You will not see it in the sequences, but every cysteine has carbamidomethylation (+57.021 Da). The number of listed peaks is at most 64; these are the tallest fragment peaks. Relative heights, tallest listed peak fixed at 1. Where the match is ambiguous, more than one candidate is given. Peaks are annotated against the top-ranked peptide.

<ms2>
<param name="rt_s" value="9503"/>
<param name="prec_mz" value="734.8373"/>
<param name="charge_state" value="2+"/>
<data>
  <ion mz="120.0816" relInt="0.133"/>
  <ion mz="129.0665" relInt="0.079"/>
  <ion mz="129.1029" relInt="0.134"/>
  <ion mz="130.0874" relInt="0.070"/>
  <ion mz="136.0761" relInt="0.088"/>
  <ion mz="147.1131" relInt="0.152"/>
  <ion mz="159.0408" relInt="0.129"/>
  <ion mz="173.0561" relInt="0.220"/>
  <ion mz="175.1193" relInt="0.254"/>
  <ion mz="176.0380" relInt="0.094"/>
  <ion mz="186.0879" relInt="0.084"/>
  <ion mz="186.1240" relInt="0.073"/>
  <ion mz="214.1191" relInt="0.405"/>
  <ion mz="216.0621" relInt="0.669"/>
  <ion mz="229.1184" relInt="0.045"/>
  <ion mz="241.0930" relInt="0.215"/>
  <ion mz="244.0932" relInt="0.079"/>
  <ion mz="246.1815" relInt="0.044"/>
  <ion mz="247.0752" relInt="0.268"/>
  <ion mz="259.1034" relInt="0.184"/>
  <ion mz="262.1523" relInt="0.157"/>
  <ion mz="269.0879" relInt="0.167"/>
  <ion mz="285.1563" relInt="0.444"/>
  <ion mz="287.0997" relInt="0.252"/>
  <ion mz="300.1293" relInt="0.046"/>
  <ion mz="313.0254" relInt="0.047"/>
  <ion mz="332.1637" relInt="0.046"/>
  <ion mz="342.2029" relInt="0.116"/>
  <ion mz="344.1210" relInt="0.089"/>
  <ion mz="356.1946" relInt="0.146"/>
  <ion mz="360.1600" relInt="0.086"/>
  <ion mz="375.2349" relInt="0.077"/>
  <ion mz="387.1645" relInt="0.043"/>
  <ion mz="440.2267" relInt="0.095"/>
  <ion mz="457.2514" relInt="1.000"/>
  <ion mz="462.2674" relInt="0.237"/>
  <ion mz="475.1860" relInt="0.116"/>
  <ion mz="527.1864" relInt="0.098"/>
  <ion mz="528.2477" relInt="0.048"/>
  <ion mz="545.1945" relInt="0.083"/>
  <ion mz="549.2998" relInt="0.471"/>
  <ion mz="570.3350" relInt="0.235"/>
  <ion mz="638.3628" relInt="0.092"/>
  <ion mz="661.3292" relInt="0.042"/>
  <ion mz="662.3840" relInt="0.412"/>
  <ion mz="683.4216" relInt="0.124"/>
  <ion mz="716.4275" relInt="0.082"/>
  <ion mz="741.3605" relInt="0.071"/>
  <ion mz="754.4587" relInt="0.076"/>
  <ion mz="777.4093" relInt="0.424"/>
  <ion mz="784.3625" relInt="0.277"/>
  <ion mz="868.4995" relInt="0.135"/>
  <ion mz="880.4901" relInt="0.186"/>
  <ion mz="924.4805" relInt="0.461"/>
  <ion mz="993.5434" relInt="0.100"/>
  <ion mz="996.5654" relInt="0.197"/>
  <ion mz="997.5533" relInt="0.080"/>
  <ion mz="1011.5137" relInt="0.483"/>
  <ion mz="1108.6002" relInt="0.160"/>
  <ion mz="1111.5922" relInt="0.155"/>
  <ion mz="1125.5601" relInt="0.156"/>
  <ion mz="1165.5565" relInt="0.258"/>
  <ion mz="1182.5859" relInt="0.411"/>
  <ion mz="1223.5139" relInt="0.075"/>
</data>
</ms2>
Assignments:
mz,ion
175.1193,y1
262.1523,y2
375.2349,y3
462.2674,y4
549.2998,y5
662.3840,y6
777.4093,y7
924.4805,y8
1011.5137,y9
1125.5601,y10
1182.5859,y11
159.0408,b1
216.0621,b2
287.0997,b3
344.1210,b4
545.1945,b6
1165.5565,y11-NH3
269.0879,b3-H2O
527.1864,b6-H2O
259.1034,a3
129.0665,int GA
186.0879,int GAG
229.1184,int DL
300.1293,int GAGN
120.0816,F immonium
Peptide candidates: {"(carb)-DGAGNSFDLSSLSR": "99%"}
PTMs: carbamylation on the N-terminus; Elemental formula: C59H93N19O25; Precursor error: +0.7 ppm; Cleavages seen: 13 of 13; Organism: Homo sapiens; Observed mass: 1467.660 Da; Order taken from the database: none

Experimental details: Material from Homo sapiens was analysed. Peptides were produced with trypsin as the protease. Peptides were fragmented with HCD.